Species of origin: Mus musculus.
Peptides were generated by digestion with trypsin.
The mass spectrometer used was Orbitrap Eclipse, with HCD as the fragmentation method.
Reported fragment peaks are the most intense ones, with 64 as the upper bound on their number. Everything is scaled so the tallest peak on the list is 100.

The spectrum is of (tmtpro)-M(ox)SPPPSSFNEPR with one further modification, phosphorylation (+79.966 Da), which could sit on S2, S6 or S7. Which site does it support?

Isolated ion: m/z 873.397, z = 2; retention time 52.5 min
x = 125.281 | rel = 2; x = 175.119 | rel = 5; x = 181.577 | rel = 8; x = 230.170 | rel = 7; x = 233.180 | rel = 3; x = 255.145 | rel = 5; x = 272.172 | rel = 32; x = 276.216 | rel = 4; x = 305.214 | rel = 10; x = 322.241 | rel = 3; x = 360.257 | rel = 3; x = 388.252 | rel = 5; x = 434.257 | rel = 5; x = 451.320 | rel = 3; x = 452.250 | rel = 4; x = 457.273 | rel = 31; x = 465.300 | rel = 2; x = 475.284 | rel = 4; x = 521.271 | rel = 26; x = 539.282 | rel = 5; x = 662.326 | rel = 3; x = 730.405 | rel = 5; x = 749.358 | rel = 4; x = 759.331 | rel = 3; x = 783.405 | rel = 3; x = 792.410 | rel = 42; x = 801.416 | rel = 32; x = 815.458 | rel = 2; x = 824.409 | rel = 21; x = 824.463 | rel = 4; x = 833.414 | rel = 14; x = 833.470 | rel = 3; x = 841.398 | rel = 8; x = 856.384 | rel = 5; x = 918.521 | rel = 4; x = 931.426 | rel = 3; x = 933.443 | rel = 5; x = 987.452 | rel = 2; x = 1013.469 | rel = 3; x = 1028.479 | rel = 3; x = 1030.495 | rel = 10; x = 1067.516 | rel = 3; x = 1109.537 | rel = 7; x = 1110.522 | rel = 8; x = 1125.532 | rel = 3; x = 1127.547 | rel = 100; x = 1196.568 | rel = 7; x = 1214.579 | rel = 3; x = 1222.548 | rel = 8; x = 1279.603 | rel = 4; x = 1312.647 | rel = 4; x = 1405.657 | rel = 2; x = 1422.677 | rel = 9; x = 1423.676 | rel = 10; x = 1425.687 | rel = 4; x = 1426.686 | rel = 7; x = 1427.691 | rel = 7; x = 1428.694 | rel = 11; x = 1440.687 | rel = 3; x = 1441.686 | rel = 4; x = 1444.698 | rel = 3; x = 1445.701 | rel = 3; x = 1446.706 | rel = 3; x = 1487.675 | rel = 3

With the modification at S2, the peptide reads (tmtpro)-M(ox)S(ph)PPPSSFNEPR. It is S2, and not S6, that fits y(8) at 933.443, y(9) at 1030.495 and y(10) at 1127.547. Putting the modification on S2 matches y(8) at 933.443, y(9) at 1030.495 and y(10) at 1127.547; putting it on S7 does not.

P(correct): 99%
Fragment ions:
y(1)	175.119
y(2)	272.172
y(5)	662.326
y(6)	749.358
y(8)	933.443
y(9)	1030.495
y(10)	1127.547
b(1)	452.250
y(2)-NH3	255.145
y(9)-NH3	1013.469
y(10)-H2O	1109.537
y(10)-NH3	1110.522
y(11)-H3PO4	1196.568
b(2)-H3PO4	521.271
prec-H3PO4++	824.409
prec-CH4SO++	841.398
whole tag	305.214